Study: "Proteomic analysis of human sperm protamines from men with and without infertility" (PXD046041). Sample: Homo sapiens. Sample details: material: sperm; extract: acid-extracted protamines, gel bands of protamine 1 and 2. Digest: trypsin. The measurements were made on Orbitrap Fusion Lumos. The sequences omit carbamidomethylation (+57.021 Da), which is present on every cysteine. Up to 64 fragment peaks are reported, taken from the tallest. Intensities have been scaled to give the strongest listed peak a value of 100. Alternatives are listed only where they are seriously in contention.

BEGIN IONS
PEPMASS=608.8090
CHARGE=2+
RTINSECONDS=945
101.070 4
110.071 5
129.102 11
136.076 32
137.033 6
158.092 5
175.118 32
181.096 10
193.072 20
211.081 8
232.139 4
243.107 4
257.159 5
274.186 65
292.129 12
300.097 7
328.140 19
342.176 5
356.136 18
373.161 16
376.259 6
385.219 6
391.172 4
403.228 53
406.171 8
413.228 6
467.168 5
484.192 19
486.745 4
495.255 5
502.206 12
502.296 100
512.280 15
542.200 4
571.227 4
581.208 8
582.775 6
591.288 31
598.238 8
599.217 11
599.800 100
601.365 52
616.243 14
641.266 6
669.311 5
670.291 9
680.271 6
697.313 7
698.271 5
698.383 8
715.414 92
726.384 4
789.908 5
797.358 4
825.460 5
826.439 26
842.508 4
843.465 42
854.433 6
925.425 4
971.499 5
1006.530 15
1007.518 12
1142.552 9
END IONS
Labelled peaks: 175.12 is y1, 274.19 is y2, 403.23 is y3, 502.30 is y4, 601.37 is y5, 715.41 is y6, 843.47 is y7, 1006.53 is y8, 211.08 is b2, 502.21 is b4, 616.24 is b5, 158.09 is y1-NH3, 257.16 is y2-NH3, 385.22 is y3-H2O, 698.38 is y6-NH3, 825.46 is y7-H2O, 826.44 is y7-NH3, 413.23 is y7-H2O 2+, 495.26 is y8-NH3 2+, 1142.55 is y9-NH3, 193.07 is b2-H2O, 356.14 is b3-H2O, 484.19 is b4-H2O, 598.24 is b5-H2O, 599.22 is b5-NH3, 797.36 is b7-NH3, 599.80 is p-H2O 2+, 243.11 is internal QN, 292.13 is internal YQ, 342.18 is internal QNV, 406.17 is internal YQN, 101.07 is Q immonium, 110.07 is H immonium, 136.08 is Y immonium
Peptide: GH(ox)YQNVVEVR
Match confidence: 0.75
Measured neutral mass: 1215.603 Da